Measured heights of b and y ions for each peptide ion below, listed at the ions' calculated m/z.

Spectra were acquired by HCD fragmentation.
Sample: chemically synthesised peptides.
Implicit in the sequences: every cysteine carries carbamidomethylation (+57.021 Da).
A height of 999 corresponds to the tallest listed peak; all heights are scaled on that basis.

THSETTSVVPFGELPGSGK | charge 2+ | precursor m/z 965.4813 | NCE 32
<peaks>
(1691.849 56) y17
(1604.817 20) y16
(1485.722 37) b14
(1475.774 56) y15
(1374.726 51) y14
(1372.638 51) b13
(1273.679 70) y13
(1186.647 37) y12
(1087.578 134) y11
(988.510 616) y10
(942.453 327) b9
(914.957 24) y18^2
(891.457 27) y9
(843.384 166) b8
(744.389 66) y8
(687.367 27) y7
(657.284 52) b6
(558.325 169) y6
(556.236 81) b5
(455.188 93) b4
(445.241 999) y5
(348.188 46) y4
(326.146 123) b3
(291.166 70) y3
(239.114 506) b2
(204.134 51) y2
(147.113 16) y1
</peaks>

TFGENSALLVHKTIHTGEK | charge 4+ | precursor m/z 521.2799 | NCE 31
<peaks>
(1149.637 101) y10
(1050.569 244) y9
(917.495 156) y17^2
(913.510 350) y8
(824.462 999) y15^2
(785.415 302) y7
(767.441 631) y14^2
(723.925 658) y13^2
(699.872 46) b13^2
(688.406 819) y12^2
(684.367 66) y6
(631.864 534) y11^2
(611.999 121) y17^3
(575.322 399) y10^2
(571.283 206) y5
(549.977 51) y15^3
(525.788 428) y9^2
(511.963 50) y14^3
(457.259 111) y8^2
(434.225 192) y4
(350.861 40) y9^3
(333.177 56) y3
(306.145 52) b3
(249.123 315) b2
(147.113 168) y1
</peaks>

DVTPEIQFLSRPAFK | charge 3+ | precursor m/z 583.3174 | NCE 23
<peaks>
(1286.674 2) b11
(1093.615 4) y9
(965.557 6) y8
(818.488 4) y7
(767.425 659) y13^2
(716.901 999) y12^2
(705.404 8) y6
(668.375 23) y11^2
(643.841 2) b11^2
(618.372 2) y5
(603.853 22) y10^2
(547.311 7) y9^2
(483.282 2) y8^2
(462.271 8) y4
(316.150 199) b3
(294.181 3) y2
(215.103 292) b2
(147.113 7) y1
</peaks>

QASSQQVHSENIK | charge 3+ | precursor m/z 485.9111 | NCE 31
<peaks>
(954.500 100) y8
(826.442 275) y7
(727.373 773) y6
(664.334 308) y12^2
(628.815 999) y11^2
(598.768 81) b11^2
(590.314 382) y5
(585.299 770) y10^2
(541.783 447) y9^2
(477.754 229) y8^2
(413.725 191) y7^2
(374.240 78) y3
(364.190 358) y6^2
(260.197 73) y2
(200.103 271) b2
(147.113 480) y1
</peaks>

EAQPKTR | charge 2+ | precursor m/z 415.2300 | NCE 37
<peaks>
(700.410 26) y6
(629.373 88) y5
(501.314 999) y4
(404.262 147) y3
(276.167 158) y2
(251.161 122) y4^2
(175.119 440) y1
</peaks>

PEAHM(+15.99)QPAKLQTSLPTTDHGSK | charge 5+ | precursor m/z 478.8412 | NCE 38
<peaks>
(878.383 188) b8
(842.400 877) y8
(745.348 645) y7
(710.293 300) b6
(644.300 519) y6
(560.284 313) b10^2
(543.252 357) y5
(439.695 214) b8^2
(435.199 473) b4
(428.225 793) y4
(421.704 619) y8^2
(404.176 98) b7^2
(373.177 125) y7^2
(355.650 201) b6^2
(298.140 207) b3
(291.621 109) b5^2
(291.166 480) y3
(234.145 152) y2
(227.103 320) b2
(218.103 111) b4^2
(214.616 106) y4^2
(147.113 999) y1
</peaks>

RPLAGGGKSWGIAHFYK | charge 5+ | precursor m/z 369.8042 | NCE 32
<peaks>
(1108.557 42) y9
(1021.525 32) y8
(835.446 156) y7
(778.425 44) y6
(704.362 48) y13^2
(675.851 11) y12^2
(665.341 234) y5
(647.341 26) y11^2
(618.830 14) y10^2
(594.303 154) y4
(554.782 28) y9^2
(493.589 12) y14^3
(469.910 72) y13^3
(457.245 222) y3
(450.903 62) y12^3
(438.282 69) b4
(431.896 34) y11^3
(418.227 43) y7^2
(389.716 24) y6^2
(367.245 999) b3
(341.180 18) y8^3
(333.174 73) y5^2
(310.176 116) y2
(297.655 112) y4^2
(254.161 899) b2
(147.113 244) y1
</peaks>

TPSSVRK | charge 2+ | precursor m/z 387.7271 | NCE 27
<peaks>
(673.399 105) y6
(576.346 519) y5
(489.314 135) y4
(402.282 18) y3
(337.203 999) y6^2
(314.674 38) b6^2
(288.677 97) y5^2
(199.108 119) b2
(147.113 78) y1
</peaks>